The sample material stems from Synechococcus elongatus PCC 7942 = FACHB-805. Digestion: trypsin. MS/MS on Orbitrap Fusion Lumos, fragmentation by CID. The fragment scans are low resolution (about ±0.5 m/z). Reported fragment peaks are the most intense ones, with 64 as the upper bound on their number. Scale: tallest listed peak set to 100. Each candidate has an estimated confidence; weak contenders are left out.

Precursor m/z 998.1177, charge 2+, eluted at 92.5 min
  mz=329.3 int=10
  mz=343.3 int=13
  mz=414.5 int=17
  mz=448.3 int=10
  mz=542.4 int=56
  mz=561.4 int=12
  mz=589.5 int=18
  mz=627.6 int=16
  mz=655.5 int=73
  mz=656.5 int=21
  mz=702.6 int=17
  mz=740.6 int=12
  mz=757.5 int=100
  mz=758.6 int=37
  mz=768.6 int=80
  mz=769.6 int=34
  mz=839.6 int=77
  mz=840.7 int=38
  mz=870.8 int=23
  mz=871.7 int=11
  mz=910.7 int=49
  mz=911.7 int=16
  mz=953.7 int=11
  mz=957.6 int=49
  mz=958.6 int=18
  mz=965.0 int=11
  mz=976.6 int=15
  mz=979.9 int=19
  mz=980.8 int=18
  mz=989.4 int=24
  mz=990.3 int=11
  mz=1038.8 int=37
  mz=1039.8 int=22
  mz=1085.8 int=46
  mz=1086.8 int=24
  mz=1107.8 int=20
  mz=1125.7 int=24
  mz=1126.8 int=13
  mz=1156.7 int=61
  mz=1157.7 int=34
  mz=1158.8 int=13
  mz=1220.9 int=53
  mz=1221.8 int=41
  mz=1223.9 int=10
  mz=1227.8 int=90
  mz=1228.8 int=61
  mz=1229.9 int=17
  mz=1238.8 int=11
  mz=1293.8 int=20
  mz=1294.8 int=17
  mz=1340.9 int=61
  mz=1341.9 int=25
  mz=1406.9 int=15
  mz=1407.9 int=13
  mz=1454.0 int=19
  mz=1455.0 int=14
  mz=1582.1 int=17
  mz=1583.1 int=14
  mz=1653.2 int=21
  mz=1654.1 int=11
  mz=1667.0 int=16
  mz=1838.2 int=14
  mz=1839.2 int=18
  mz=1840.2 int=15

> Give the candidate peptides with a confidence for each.
(tmt)-LAQLLAAQSIPVLATTR (strong, 90%)

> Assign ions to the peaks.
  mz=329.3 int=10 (?)
  mz=343.3 int=13 (b1)
  mz=414.5 int=17 (b2)
  mz=448.3 int=10 (y4)
  mz=542.4 int=56 (b3)
  mz=561.4 int=12 (y5)
  mz=589.5 int=18 (?)
  mz=627.6 int=16 (a4)
  mz=655.5 int=73 (b4)
  mz=656.5 int=21 (b4 isotope)
  mz=702.6 int=17 (?)
  mz=740.6 int=12 (a5)
  mz=757.5 int=100 (y7)
  mz=758.6 int=37 (y7 isotope)
  mz=768.6 int=80 (b5)
  mz=769.6 int=34 (b5 isotope)
  mz=839.6 int=77 (b6)
  mz=840.7 int=38 (b6 isotope)
  mz=870.8 int=23 (y8)
  mz=871.7 int=11 (y8 isotope)
  mz=910.7 int=49 (b7)
  mz=911.7 int=16 (b7 isotope)
  mz=953.7 int=11 (?)
  mz=957.6 int=49 (y9)
  mz=958.6 int=18 (y9 isotope)
  mz=965.0 int=11 (?)
  mz=976.6 int=15 (?)
  mz=979.9 int=19 (?)
  mz=980.8 int=18 (?)
  mz=989.4 int=24 (precursor-H2O++)
  mz=990.3 int=11 (?)
  mz=1038.8 int=37 (b8)
  mz=1039.8 int=22 (b8 isotope)
  mz=1085.8 int=46 (y10)
  mz=1086.8 int=24 (y10 isotope)
  mz=1107.8 int=20 (b9-H2O)
  mz=1125.7 int=24 (b9)
  mz=1126.8 int=13 (b9 isotope)
  mz=1156.7 int=61 (y11)
  mz=1157.7 int=34 (y11 isotope)
  mz=1158.8 int=13 (?)
  mz=1220.9 int=53 (b10-H2O)
  mz=1221.8 int=41 (b10-H2O isotope)
  mz=1223.9 int=10 (?)
  mz=1227.8 int=90 (y12)
  mz=1228.8 int=61 (y12 isotope)
  mz=1229.9 int=17 (?)
  mz=1238.8 int=11 (b10)
  mz=1293.8 int=20 (?)
  mz=1294.8 int=17 (?)
  mz=1340.9 int=61 (y13)
  mz=1341.9 int=25 (y13 isotope)
  mz=1406.9 int=15 (?)
  mz=1407.9 int=13 (?)
  mz=1454.0 int=19 (y14)
  mz=1455.0 int=14 (y14 isotope)
  mz=1582.1 int=17 (y15)
  mz=1583.1 int=14 (y15 isotope)
  mz=1653.2 int=21 (y16)
  mz=1654.1 int=11 (y16 isotope)
  mz=1667.0 int=16 (?)
  mz=1838.2 int=14 (?)
  mz=1839.2 int=18 (?)
  mz=1840.2 int=15 (?)

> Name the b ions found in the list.
b1, b2, b3, b4, b5, b6, b7, b8, b9 and b10.

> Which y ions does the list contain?
y4, y5, y7, y8, y9, y10, y11, y12, y13, y14, y15 and y16.